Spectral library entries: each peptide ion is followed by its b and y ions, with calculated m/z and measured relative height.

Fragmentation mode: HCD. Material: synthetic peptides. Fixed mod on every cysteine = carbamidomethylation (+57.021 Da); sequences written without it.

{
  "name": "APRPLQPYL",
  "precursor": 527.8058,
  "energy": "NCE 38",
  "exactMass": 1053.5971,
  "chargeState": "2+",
  "data": [
  {"mz": 132.102, "intensity": 5, "label": "y1"},
  {"mz": 169.097, "intensity": 1, "label": "b2"},
  {"mz": 268.171, "intensity": 3, "label": "b5^2+"},
  {"mz": 295.165, "intensity": 14, "label": "y2"},
  {"mz": 325.198, "intensity": 10, "label": "b3"},
  {"mz": 332.200, "intensity": 14, "label": "b6^2+"},
  {"mz": 380.727, "intensity": 2, "label": "b7^2+"},
  {"mz": 392.218, "intensity": 11, "label": "y3"},
  {"mz": 422.251, "intensity": 1, "label": "b4"},
  {"mz": 535.335, "intensity": 29, "label": "b5"},
  {"mz": 663.394, "intensity": 100, "label": "b6"},
  {"mz": 923.510, "intensity": 3, "label": "b8"}
]
}

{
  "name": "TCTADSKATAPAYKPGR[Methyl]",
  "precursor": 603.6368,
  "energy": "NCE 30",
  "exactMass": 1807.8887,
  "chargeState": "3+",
  "data": [
  {"mz": 189.135, "intensity": 6, "label": "y1"},
  {"mz": 262.086, "intensity": 66, "label": "b2"},
  {"mz": 343.209, "intensity": 59, "label": "y3"},
  {"mz": 363.133, "intensity": 12, "label": "b3"},
  {"mz": 401.732, "intensity": 85, "label": "y7^2+"},
  {"mz": 437.251, "intensity": 8, "label": "y8^2+"},
  {"mz": 471.304, "intensity": 23, "label": "y4"},
  {"mz": 523.293, "intensity": 6, "label": "y10^2+"},
  {"mz": 587.341, "intensity": 7, "label": "y11^2+"},
  {"mz": 630.857, "intensity": 28, "label": "y12^2+"},
  {"mz": 634.367, "intensity": 24, "label": "y5"},
  {"mz": 688.370, "intensity": 22, "label": "y13^2+"},
  {"mz": 705.404, "intensity": 19, "label": "y6"},
  {"mz": 723.889, "intensity": 41, "label": "y14^2+"},
  {"mz": 774.412, "intensity": 100, "label": "y15^2+"},
  {"mz": 802.457, "intensity": 84, "label": "y7"},
  {"mz": 854.428, "intensity": 4, "label": "y16^2+"},
  {"mz": 873.494, "intensity": 17, "label": "y8"},
  {"mz": 974.542, "intensity": 16, "label": "y9"},
  {"mz": 1007.446, "intensity": 15, "label": "b10"},
  {"mz": 1045.579, "intensity": 22, "label": "y10"}
]
}

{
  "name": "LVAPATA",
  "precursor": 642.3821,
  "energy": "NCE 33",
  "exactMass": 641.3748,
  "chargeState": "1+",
  "data": [
  {"mz": 191.103, "intensity": 31, "label": "y2"},
  {"mz": 213.160, "intensity": 25, "label": "b2"},
  {"mz": 262.140, "intensity": 7, "label": "y3"},
  {"mz": 284.197, "intensity": 8, "label": "b3"},
  {"mz": 359.193, "intensity": 100, "label": "y4"},
  {"mz": 381.250, "intensity": 3, "label": "b4"},
  {"mz": 430.230, "intensity": 33, "label": "y5"},
  {"mz": 452.287, "intensity": 2, "label": "b5"}
]
}

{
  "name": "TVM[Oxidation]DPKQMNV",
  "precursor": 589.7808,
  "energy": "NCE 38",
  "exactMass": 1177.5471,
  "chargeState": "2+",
  "data": [
  {"mz": 118.086, "intensity": 21, "label": "y1"},
  {"mz": 201.123, "intensity": 97, "label": "b2"},
  {"mz": 232.129, "intensity": 31, "label": "y2"},
  {"mz": 348.159, "intensity": 16, "label": "b3"},
  {"mz": 416.205, "intensity": 21, "label": "y7^2+"},
  {"mz": 463.186, "intensity": 13, "label": "b4"},
  {"mz": 491.228, "intensity": 9, "label": "y4"},
  {"mz": 619.323, "intensity": 19, "label": "y5"},
  {"mz": 688.333, "intensity": 10, "label": "b6"},
  {"mz": 716.376, "intensity": 100, "label": "y6"},
  {"mz": 816.392, "intensity": 37, "label": "b7"},
  {"mz": 978.438, "intensity": 15, "label": "y8"}
]
}

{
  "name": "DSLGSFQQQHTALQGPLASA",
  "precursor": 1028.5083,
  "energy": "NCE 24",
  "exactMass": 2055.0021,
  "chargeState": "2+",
  "data": [
  {"mz": 177.087, "intensity": 2, "label": "y2"},
  {"mz": 203.066, "intensity": 1, "label": "b2"},
  {"mz": 248.124, "intensity": 4, "label": "y3"},
  {"mz": 373.172, "intensity": 4, "label": "b4"},
  {"mz": 458.261, "intensity": 42, "label": "y5"},
  {"mz": 460.204, "intensity": 6, "label": "b5"},
  {"mz": 515.282, "intensity": 100, "label": "y6"},
  {"mz": 607.272, "intensity": 4, "label": "b6"},
  {"mz": 643.341, "intensity": 38, "label": "y7"},
  {"mz": 650.799, "intensity": 4, "label": "b12^2+"},
  {"mz": 707.341, "intensity": 4, "label": "b13^2+"},
  {"mz": 725.376, "intensity": 1, "label": "y14^2+"},
  {"mz": 735.331, "intensity": 8, "label": "b7"},
  {"mz": 756.425, "intensity": 17, "label": "y8"},
  {"mz": 771.371, "intensity": 21, "label": "b14^2+"},
  {"mz": 798.910, "intensity": 3, "label": "y15^2+"},
  {"mz": 799.882, "intensity": 38, "label": "b15^2+"},
  {"mz": 827.462, "intensity": 3, "label": "y9"},
  {"mz": 842.426, "intensity": 2, "label": "y16^2+"},
  {"mz": 848.408, "intensity": 20, "label": "b16^2+"},
  {"mz": 863.389, "intensity": 6, "label": "b8"},
  {"mz": 870.937, "intensity": 9, "label": "y17^2+"},
  {"mz": 904.950, "intensity": 69, "label": "b17^2+"},
  {"mz": 927.479, "intensity": 8, "label": "y18^2+"},
  {"mz": 928.510, "intensity": 2, "label": "y10"},
  {"mz": 940.469, "intensity": 100, "label": "b18^2+"},
  {"mz": 970.995, "intensity": 2, "label": "y19^2+"},
  {"mz": 983.984, "intensity": 39, "label": "b19^2+"},
  {"mz": 991.448, "intensity": 5, "label": "b9"},
  {"mz": 1065.569, "intensity": 7, "label": "y11"},
  {"mz": 1128.507, "intensity": 4, "label": "b10"},
  {"mz": 1193.627, "intensity": 4, "label": "y12"},
  {"mz": 1229.555, "intensity": 4, "label": "b11"},
  {"mz": 1300.592, "intensity": 13, "label": "b12"},
  {"mz": 1321.686, "intensity": 6, "label": "y13"},
  {"mz": 1413.676, "intensity": 21, "label": "b13"},
  {"mz": 1449.745, "intensity": 2, "label": "y14"},
  {"mz": 1541.734, "intensity": 12, "label": "b14"},
  {"mz": 1598.756, "intensity": 1, "label": "b15"}
]
}

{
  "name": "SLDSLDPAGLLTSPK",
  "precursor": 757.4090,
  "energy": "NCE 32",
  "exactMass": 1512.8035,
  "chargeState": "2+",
  "data": [
  {"mz": 147.113, "intensity": 2, "label": "y1"},
  {"mz": 201.123, "intensity": 48, "label": "b2"},
  {"mz": 244.166, "intensity": 14, "label": "y2"},
  {"mz": 316.150, "intensity": 43, "label": "b3"},
  {"mz": 331.198, "intensity": 13, "label": "y3"},
  {"mz": 403.182, "intensity": 20, "label": "b4"},
  {"mz": 432.245, "intensity": 12, "label": "y4"},
  {"mz": 442.266, "intensity": 10, "label": "y9^2+"},
  {"mz": 516.266, "intensity": 4, "label": "b5"},
  {"mz": 545.329, "intensity": 13, "label": "y5"},
  {"mz": 631.293, "intensity": 6, "label": "b6"},
  {"mz": 658.413, "intensity": 3, "label": "y6"},
  {"mz": 715.435, "intensity": 11, "label": "y7"},
  {"mz": 786.472, "intensity": 5, "label": "y8"},
  {"mz": 883.525, "intensity": 100, "label": "y9"},
  {"mz": 998.552, "intensity": 41, "label": "y10"},
  {"mz": 1111.636, "intensity": 8, "label": "y11"},
  {"mz": 1198.668, "intensity": 8, "label": "y12"},
  {"mz": 1313.695, "intensity": 12, "label": "y13"}
]
}

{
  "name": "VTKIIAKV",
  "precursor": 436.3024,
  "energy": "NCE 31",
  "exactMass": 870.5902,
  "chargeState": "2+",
  "data": [
  {"mz": 118.086, "intensity": 31, "label": "y1"},
  {"mz": 201.123, "intensity": 50, "label": "b2"},
  {"mz": 246.181, "intensity": 66, "label": "y2"},
  {"mz": 317.218, "intensity": 63, "label": "y3"},
  {"mz": 329.218, "intensity": 20, "label": "b3"},
  {"mz": 336.244, "intensity": 42, "label": "y6^2+"},
  {"mz": 377.763, "intensity": 18, "label": "b7^2+"},
  {"mz": 386.768, "intensity": 100, "label": "y7^2+"},
  {"mz": 430.302, "intensity": 61, "label": "y4"},
  {"mz": 442.302, "intensity": 47, "label": "b4"},
  {"mz": 543.386, "intensity": 88, "label": "y5"},
  {"mz": 555.386, "intensity": 28, "label": "b5"},
  {"mz": 626.424, "intensity": 38, "label": "b6"},
  {"mz": 671.481, "intensity": 88, "label": "y6"},
  {"mz": 754.519, "intensity": 7, "label": "b7"},
  {"mz": 772.529, "intensity": 90, "label": "y7"}
]
}

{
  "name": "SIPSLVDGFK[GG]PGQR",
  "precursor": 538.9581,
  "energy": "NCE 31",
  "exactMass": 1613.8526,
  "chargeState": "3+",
  "data": [
  {"mz": 175.119, "intensity": 4, "label": "y1"},
  {"mz": 201.123, "intensity": 23, "label": "b2"},
  {"mz": 229.130, "intensity": 20, "label": "y4^2+"},
  {"mz": 298.176, "intensity": 17, "label": "b3"},
  {"mz": 303.178, "intensity": 2, "label": "y2"},
  {"mz": 350.198, "intensity": 9, "label": "y5^2+"},
  {"mz": 360.199, "intensity": 4, "label": "y3"},
  {"mz": 452.243, "intensity": 3, "label": "y7^2+"},
  {"mz": 457.252, "intensity": 100, "label": "y4"},
  {"mz": 509.757, "intensity": 3, "label": "y8^2+"},
  {"mz": 559.291, "intensity": 4, "label": "y9^2+"},
  {"mz": 615.833, "intensity": 4, "label": "y10^2+"},
  {"mz": 659.349, "intensity": 6, "label": "y11^2+"},
  {"mz": 699.390, "intensity": 14, "label": "y5"},
  {"mz": 707.875, "intensity": 54, "label": "y12^2+"},
  {"mz": 846.458, "intensity": 3, "label": "y6"},
  {"mz": 903.480, "intensity": 18, "label": "y7"},
  {"mz": 1018.506, "intensity": 27, "label": "y8"},
  {"mz": 1117.575, "intensity": 12, "label": "y9"},
  {"mz": 1230.659, "intensity": 3, "label": "y10"},
  {"mz": 1317.691, "intensity": 2, "label": "y11"}
]
}

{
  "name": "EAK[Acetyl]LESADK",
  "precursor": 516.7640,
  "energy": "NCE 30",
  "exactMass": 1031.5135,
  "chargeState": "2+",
  "data": [
  {"mz": 147.113, "intensity": 30, "label": "y1"},
  {"mz": 201.087, "intensity": 5, "label": "b2"},
  {"mz": 262.140, "intensity": 15, "label": "y2"},
  {"mz": 333.177, "intensity": 13, "label": "y3"},
  {"mz": 371.193, "intensity": 18, "label": "b3"},
  {"mz": 416.724, "intensity": 31, "label": "y7^2+"},
  {"mz": 420.209, "intensity": 55, "label": "y4"},
  {"mz": 452.243, "intensity": 8, "label": "y8^2+"},
  {"mz": 484.277, "intensity": 4, "label": "b4"},
  {"mz": 549.251, "intensity": 84, "label": "y5"},
  {"mz": 662.336, "intensity": 100, "label": "y6"},
  {"mz": 832.441, "intensity": 20, "label": "y7"},
  {"mz": 903.478, "intensity": 10, "label": "y8"}
]
}

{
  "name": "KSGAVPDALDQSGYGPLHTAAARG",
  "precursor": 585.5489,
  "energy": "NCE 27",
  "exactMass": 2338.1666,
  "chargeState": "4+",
  "data": [
  {"mz": 443.261, "intensity": 6, "label": "b5"},
  {"mz": 447.251, "intensity": 2, "label": "y9^2+"},
  {"mz": 475.762, "intensity": 5, "label": "y10^2+"},
  {"mz": 546.299, "intensity": 1, "label": "y6"},
  {"mz": 557.294, "intensity": 4, "label": "y11^2+"},
  {"mz": 585.293, "intensity": 100, "label": "b12^2+"},
  {"mz": 585.804, "intensity": 45, "label": "y12^2+"},
  {"mz": 629.320, "intensity": 13, "label": "y13^2+"},
  {"mz": 632.978, "intensity": 2, "label": "y19^3+"},
  {"mz": 655.341, "intensity": 2, "label": "b7"},
  {"mz": 683.358, "intensity": 2, "label": "y7"},
  {"mz": 693.350, "intensity": 4, "label": "y14^2+"},
  {"mz": 726.378, "intensity": 8, "label": "b8"},
  {"mz": 750.863, "intensity": 6, "label": "y15^2+"},
  {"mz": 839.462, "intensity": 2, "label": "b9"},
  {"mz": 954.489, "intensity": 1, "label": "b10"}
]
}

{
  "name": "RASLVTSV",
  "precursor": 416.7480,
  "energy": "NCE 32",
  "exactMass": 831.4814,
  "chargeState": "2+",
  "data": [
  {"mz": 118.086, "intensity": 44, "label": "y1"},
  {"mz": 205.118, "intensity": 68, "label": "y2"},
  {"mz": 264.169, "intensity": 1, "label": "b5^2+"},
  {"mz": 314.692, "intensity": 5, "label": "b6^2+"},
  {"mz": 315.178, "intensity": 7, "label": "b3"},
  {"mz": 428.262, "intensity": 100, "label": "b4"},
  {"mz": 527.330, "intensity": 89, "label": "b5"},
  {"mz": 628.378, "intensity": 49, "label": "b6"},
  {"mz": 715.410, "intensity": 28, "label": "b7"}
]
}

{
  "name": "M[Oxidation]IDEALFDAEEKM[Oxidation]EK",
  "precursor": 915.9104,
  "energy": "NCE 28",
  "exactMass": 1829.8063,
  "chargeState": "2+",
  "data": [
  {"mz": 147.113, "intensity": 7, "label": "y1"},
  {"mz": 261.127, "intensity": 55, "label": "b2"},
  {"mz": 276.155, "intensity": 10, "label": "y2"},
  {"mz": 376.154, "intensity": 60, "label": "b3"},
  {"mz": 423.191, "intensity": 24, "label": "y3"},
  {"mz": 505.196, "intensity": 45, "label": "b4"},
  {"mz": 551.286, "intensity": 26, "label": "y4"},
  {"mz": 571.755, "intensity": 2, "label": "y9^2+"},
  {"mz": 576.233, "intensity": 79, "label": "b5"},
  {"mz": 628.297, "intensity": 5, "label": "y10^2+"},
  {"mz": 663.816, "intensity": 7, "label": "y11^2+"},
  {"mz": 680.328, "intensity": 24, "label": "y5"},
  {"mz": 689.317, "intensity": 29, "label": "b6"},
  {"mz": 728.337, "intensity": 21, "label": "y12^2+"},
  {"mz": 785.851, "intensity": 33, "label": "y13^2+"},
  {"mz": 809.371, "intensity": 19, "label": "y6"},
  {"mz": 836.386, "intensity": 10, "label": "b7"},
  {"mz": 842.393, "intensity": 7, "label": "y14^2+"},
  {"mz": 880.408, "intensity": 50, "label": "y7"},
  {"mz": 951.413, "intensity": 10, "label": "b8"},
  {"mz": 995.435, "intensity": 62, "label": "y8"},
  {"mz": 1022.450, "intensity": 2, "label": "b9"},
  {"mz": 1142.503, "intensity": 100, "label": "y9"},
  {"mz": 1151.493, "intensity": 2, "label": "b10"},
  {"mz": 1255.588, "intensity": 62, "label": "y10"},
  {"mz": 1280.535, "intensity": 2, "label": "b11"},
  {"mz": 1326.625, "intensity": 36, "label": "y11"},
  {"mz": 1455.667, "intensity": 17, "label": "y12"},
  {"mz": 1570.694, "intensity": 33, "label": "y13"}
]
}